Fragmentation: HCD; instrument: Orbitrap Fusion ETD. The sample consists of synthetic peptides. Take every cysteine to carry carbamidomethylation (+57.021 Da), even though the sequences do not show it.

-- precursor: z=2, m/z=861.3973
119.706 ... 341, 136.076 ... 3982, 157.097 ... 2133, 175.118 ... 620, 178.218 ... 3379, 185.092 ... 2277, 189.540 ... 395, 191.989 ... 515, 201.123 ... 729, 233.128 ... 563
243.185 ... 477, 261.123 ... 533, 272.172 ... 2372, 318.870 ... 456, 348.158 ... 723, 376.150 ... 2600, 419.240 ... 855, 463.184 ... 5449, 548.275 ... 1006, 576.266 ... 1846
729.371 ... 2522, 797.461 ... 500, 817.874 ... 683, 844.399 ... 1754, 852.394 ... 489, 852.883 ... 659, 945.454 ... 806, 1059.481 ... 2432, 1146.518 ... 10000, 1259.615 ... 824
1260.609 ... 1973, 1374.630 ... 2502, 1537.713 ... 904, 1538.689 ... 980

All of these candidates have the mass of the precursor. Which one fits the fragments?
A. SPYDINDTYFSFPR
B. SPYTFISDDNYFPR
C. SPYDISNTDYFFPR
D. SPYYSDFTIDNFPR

Option: C; peptide: SPYDISNTDYFFPR. Count the b and y ions that match: 12 for A, 8 for B, 16 for C and 8 for D.

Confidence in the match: high
Assigned peaks:
y1: 175.12
y2: 272.17
y3: 419.24
y5: 729.37
y6: 844.40
y7: 945.45
y8: 1059.48
y9: 1146.52
y10: 1259.62
y11: 1374.63
y12: 1537.71
y13(2+): 817.87
b2: 185.09
b3: 348.16
b4: 463.18
b5: 576.27
a2: 157.10
a5: 548.28
precursor-18(2+): 852.39
precursor-17(2+): 852.88
int. IS: 201.12
int. PY-28: 233.13
int. PY: 261.12
int. PYD: 376.15
Imm-Y: 136.08